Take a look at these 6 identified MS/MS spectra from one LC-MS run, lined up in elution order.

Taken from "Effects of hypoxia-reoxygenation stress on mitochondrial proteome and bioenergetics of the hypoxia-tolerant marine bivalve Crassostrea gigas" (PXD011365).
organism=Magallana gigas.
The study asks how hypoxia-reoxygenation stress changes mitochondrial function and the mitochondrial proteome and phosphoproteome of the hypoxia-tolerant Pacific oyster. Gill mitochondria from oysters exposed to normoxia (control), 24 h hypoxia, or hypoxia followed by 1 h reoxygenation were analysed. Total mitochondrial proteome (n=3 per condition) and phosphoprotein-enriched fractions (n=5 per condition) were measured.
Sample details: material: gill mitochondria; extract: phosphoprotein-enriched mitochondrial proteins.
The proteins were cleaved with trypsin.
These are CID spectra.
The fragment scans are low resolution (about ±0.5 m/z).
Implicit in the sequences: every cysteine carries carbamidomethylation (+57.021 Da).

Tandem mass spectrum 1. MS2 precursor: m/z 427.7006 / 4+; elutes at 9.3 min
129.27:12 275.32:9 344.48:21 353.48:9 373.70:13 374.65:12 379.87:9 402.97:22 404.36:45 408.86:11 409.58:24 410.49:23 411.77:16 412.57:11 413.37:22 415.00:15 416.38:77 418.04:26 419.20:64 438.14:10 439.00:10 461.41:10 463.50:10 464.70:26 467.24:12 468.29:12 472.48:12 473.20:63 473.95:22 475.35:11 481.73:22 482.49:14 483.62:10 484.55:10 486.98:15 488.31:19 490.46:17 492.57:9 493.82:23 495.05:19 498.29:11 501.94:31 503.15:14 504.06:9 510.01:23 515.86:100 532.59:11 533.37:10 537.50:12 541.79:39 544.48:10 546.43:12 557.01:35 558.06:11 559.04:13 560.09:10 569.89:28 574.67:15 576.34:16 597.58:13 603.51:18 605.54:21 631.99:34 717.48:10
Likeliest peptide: YKGPGGGEQEEDGEKK [high]
Labelled peaks: 275.32 -> y2; 373.70 -> b8^2+; 404.36 -> y3; 461.41 -> y4; 473.20 -> y14^3+; 481.73 -> y8^2+; 501.94 -> b10^2+; 515.86 -> y15^3+; 546.43 -> y9^2+; 574.67 -> y10^2+; 576.34 -> y5; 603.51 -> y11^2+; 631.99 -> y12^2+; 717.48 -> b14^2+

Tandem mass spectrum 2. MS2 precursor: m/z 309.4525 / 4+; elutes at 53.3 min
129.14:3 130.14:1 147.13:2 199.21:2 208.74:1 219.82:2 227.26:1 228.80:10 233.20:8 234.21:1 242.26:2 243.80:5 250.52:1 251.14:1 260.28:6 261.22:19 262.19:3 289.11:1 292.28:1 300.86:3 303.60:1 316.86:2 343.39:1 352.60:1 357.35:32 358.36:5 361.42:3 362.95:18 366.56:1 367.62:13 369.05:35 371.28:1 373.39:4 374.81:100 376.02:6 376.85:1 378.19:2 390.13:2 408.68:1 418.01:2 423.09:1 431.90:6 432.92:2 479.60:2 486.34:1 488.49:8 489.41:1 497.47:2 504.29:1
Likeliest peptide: LKEIQHLLIK [high]
Labelled peaks: 129.14 -> y1-18; 147.13 -> y1; 243.80 -> y4^2+; 260.28 -> y2; 373.39 -> y3; 374.81 -> y9^3+; 431.90 -> b7^2+; 488.49 -> b8^2+ or y8-18^2+; 497.47 -> y8^2+

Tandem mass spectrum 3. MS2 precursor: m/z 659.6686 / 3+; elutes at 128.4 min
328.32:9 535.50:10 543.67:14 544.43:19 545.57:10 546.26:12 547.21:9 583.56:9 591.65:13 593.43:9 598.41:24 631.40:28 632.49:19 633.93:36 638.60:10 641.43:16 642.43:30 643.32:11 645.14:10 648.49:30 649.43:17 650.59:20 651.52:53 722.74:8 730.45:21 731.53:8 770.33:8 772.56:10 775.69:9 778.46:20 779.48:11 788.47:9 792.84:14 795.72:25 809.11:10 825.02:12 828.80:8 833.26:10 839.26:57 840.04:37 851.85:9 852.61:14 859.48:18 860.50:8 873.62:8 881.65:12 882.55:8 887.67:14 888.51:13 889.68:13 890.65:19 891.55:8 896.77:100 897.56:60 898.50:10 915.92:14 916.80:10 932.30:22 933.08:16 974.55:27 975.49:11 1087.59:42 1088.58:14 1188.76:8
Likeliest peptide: NTLNTEDVQALENFIQK [fairly high]
Labelled peaks: 535.50 -> y4; 631.40 -> y5-18; 770.33 -> b7-18; 778.46 -> y6; 779.48 -> y6 isotope; 788.47 -> b7; 795.72 -> b14^2+; 825.02 -> y14^2+; 881.65 -> y15^2+; 915.92 -> b16^2+; 932.30 -> y16^2+

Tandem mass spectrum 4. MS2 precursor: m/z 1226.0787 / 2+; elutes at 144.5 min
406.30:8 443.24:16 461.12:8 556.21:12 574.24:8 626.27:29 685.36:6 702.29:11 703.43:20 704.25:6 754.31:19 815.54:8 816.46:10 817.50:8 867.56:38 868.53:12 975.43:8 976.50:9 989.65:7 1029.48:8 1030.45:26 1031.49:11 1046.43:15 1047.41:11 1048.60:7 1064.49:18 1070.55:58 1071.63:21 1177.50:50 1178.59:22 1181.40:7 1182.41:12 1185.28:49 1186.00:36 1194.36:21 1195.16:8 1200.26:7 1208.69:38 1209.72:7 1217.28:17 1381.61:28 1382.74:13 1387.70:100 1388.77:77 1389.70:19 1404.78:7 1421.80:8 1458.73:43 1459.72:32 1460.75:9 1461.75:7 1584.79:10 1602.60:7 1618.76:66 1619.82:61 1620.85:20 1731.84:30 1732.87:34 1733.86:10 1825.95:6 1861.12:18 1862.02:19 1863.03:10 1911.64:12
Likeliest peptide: QTM(+15.99)TLEICAPIFYLQGYCAR [high]
Labelled peaks: 406.30 -> y3; 461.12 -> b4-17; 574.24 -> b5-17; 626.27 -> y5; 702.29 -> b6-18; 703.43 -> b6-17; 704.25 -> b6-17 isotope; 754.31 -> y6; 815.54 -> b7-18; 816.46 -> b7-17; 867.56 -> y7; 868.53 -> y7 isotope; 975.43 -> b8-18; 976.50 -> b8-17; 1030.45 -> y8; 1031.49 -> y8 isotope; 1046.43 -> b9-18; 1064.49 -> b9; 1177.50 -> y9; 1178.59 -> y9 isotope; 1217.28 -> precursor-18^2+; 1387.70 -> y11; 1388.77 -> y11 isotope; 1404.78 -> b12-17; 1421.80 -> b12; 1458.73 -> y12; 1459.72 -> y12 isotope; 1584.79 -> b13; 1618.76 -> y13; 1619.82 -> y13 isotope; 1731.84 -> y14; 1732.87 -> y14 isotope; 1825.95 -> b15

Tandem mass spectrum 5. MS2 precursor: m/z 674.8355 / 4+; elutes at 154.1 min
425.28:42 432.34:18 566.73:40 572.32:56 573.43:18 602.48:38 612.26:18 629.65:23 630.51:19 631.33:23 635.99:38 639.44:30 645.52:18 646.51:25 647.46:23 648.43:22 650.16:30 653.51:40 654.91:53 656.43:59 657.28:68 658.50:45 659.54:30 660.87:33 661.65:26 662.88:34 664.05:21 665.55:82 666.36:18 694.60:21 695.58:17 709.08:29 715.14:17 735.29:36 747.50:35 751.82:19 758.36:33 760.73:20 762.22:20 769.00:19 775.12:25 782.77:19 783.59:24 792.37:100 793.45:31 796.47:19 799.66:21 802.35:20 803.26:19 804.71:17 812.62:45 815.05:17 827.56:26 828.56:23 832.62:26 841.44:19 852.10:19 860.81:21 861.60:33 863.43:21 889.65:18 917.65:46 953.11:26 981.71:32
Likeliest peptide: FKTEDEVVALANATSSGLAGYFYSR [fairly high]
Labelled peaks: 425.28 -> y3; 572.32 -> y4; 573.43 -> y4 isotope; 602.48 -> b11^2+; 654.91 -> y12^2+; 735.29 -> y5; 747.50 -> y14^2+; 792.37 -> y6; 793.45 -> y6 isotope; 832.62 -> b16^2+; 863.43 -> y7; 917.65 -> b18^2+; 953.11 -> b19^2+; 981.71 -> b20^2+

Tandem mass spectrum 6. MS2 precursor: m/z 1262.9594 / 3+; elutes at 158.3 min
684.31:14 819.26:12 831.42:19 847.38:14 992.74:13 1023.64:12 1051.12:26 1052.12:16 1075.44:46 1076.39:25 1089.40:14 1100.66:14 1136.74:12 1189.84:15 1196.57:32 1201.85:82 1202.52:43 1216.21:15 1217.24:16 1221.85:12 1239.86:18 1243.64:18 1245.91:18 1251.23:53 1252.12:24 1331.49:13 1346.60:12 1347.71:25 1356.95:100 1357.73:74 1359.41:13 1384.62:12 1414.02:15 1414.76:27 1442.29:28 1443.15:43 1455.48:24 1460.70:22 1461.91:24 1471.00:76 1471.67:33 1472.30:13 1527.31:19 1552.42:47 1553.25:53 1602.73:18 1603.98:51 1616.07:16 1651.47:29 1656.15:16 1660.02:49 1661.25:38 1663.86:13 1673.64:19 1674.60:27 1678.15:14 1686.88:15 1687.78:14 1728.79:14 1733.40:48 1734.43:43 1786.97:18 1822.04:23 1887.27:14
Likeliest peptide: ALHFNTYGGNPLACAVGSAVLDVIEEEKIQENAEK [high]
Labelled peaks: 684.31 -> b6; 831.42 -> y7; 847.38 -> b7; 1051.12 -> y19^2+; 1075.44 -> b10; 1076.39 -> b10 isotope; 1100.66 -> y20^2+; 1201.85 -> y33^3+; 1216.21 -> y22^2+; 1346.60 -> y11; 1347.71 -> y25-18^2+; 1356.95 -> y25^2+; 1414.02 -> y26^2+; 1414.76 -> b27^2+; 1442.29 -> y27^2+; 1461.91 -> y28-18^2+; 1471.00 -> y28^2+; 1552.42 -> y29^2+; 1602.73 -> y30^2+; 1660.02 -> y31^2+; 1663.86 -> b31^2+; 1673.64 -> y14; 1686.88 -> b16; 1687.78 -> b16 isotope; 1733.40 -> y32^2+; 1786.97 -> y15